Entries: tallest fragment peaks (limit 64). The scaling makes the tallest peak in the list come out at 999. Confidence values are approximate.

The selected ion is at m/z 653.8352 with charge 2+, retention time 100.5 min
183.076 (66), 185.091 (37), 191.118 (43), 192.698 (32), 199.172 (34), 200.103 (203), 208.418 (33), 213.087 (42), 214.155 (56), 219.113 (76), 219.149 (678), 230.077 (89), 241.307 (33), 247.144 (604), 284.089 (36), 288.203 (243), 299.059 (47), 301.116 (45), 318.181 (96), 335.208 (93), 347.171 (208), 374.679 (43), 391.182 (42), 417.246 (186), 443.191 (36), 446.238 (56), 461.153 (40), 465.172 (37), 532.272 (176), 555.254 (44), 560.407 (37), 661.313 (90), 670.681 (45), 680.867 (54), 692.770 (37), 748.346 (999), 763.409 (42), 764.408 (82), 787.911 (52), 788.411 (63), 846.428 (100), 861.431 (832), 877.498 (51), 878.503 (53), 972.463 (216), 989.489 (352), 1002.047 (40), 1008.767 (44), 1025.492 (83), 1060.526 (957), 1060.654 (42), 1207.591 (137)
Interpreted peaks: 288.203 is y2, 417.246 is y3, 532.272 is y4, 661.313 is y5, 748.346 is y6, 374.679 is y6^2, 861.431 is y7, 989.489 is y8, 1060.526 is y9, 1207.591 is y10, 247.144 is b2, 318.181 is b3, 446.238 is b4, 972.463 is y8-NH3, 219.149 is a2, 191.118 is FA-CO internal, 200.103 is AQ internal, 219.113 is FA internal, 347.171 is FAQ internal, 461.153 is SEDE internal
Match: VFAQISEDELR - 99%
PTMs: none
Elemental formula: C57H91N15O20
Calculated mass: 1305.6565 Da
Error: -0.5 ppm
Bond coverage: 9 of 10
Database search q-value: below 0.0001
Observed mass: 1305.656 Da
Order not fixed by the main ion series: L10-R11

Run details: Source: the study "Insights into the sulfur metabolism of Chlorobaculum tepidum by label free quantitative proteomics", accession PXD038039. Derived from Chlorobaculum tepidum TLS. Sample details: material: whole cell lysate; time: 20 hours post incubation. The protein sample was treated with trypsin for digestion. Tandem mass spectra were obtained by HCD.